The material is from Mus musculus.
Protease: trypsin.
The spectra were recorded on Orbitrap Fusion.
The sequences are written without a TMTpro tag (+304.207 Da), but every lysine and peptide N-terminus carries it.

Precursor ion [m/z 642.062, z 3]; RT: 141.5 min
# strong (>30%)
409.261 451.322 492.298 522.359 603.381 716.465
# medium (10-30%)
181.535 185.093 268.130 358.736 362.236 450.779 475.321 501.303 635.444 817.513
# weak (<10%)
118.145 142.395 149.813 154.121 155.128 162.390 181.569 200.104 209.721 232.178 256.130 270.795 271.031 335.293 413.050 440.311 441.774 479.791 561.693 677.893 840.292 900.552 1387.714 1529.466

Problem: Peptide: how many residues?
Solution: 13 residues in total.

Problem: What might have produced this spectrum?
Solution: GLQITTTAAQIAK (prob. 99%)

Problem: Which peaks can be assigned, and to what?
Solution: 451.32 -> y1, 522.36 -> y2, 635.44 -> y3, 362.24 -> b1, 475.32 -> b2, 603.38 -> b3, 716.47 -> b4, 817.51 -> b5, 409.26 -> y5-17(2+), 900.55 -> b6-18, 200.10 -> int(AQ)

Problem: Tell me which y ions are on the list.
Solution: y1, y2 and y3.

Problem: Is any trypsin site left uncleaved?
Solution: No, none.